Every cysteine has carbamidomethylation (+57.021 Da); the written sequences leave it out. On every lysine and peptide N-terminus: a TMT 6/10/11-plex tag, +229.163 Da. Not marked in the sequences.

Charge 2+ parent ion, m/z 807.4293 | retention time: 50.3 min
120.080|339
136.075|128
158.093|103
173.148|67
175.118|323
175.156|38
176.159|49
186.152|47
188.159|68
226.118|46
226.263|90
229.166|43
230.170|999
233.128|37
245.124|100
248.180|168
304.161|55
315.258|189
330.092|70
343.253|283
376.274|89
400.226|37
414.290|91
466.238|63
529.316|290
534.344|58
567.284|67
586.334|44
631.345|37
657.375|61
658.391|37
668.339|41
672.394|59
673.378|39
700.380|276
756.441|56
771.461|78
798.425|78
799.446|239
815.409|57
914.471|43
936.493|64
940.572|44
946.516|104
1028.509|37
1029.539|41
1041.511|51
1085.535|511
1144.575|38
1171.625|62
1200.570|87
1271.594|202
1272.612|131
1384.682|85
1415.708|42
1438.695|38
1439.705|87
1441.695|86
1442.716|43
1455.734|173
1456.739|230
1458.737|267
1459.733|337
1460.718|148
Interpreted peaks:
m/z 175.118: y1 +R
m/z 466.238: y4 +GFS
m/z 567.284: y5 +T
m/z 668.339: y6 +T
m/z 815.409: y7 +F
m/z 914.471: y8 +V
m/z 1028.509: y9 +N
m/z 1085.535: y10 +G
m/z 1200.570: y11 +D
m/z 1271.594: y12 +A
m/z 343.253: b1 +L
m/z 414.290: b2 +A
m/z 529.316: b3 +D
m/z 586.334: b4 +G
m/z 700.380: b5 +N
m/z 799.446: b6 +V
m/z 946.516: b7 +F
m/z 158.093: y1-NH3
m/z 245.124: y2-NH3
m/z 1029.539: b8-H2O
m/z 315.258: a1
m/z 798.425: precursor-H2O++
m/z 120.080: Imm-F
m/z 230.170: tag ion
Match: LADGNVFTTGFSR
Est. probability: 99%
Monoisotopic mass: 1612.8412 Da; Bonds covered: 10 of 12; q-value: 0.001; Measured neutral mass: 1612.844 Da; Termini: one end was not made by the enzyme; Residues whose order the peaks leave open: G10-S12

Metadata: Material from Homo sapiens was analysed. Recorded for this sample: strain: SaOS-2; material: osteosarcoma cells; tmt mix: MST4 overexpression and empty vector control, three replicates each. Enzymatic digestion was performed using trypsin. Which instrument and fragmentation? Orbitrap Fusion and HCD.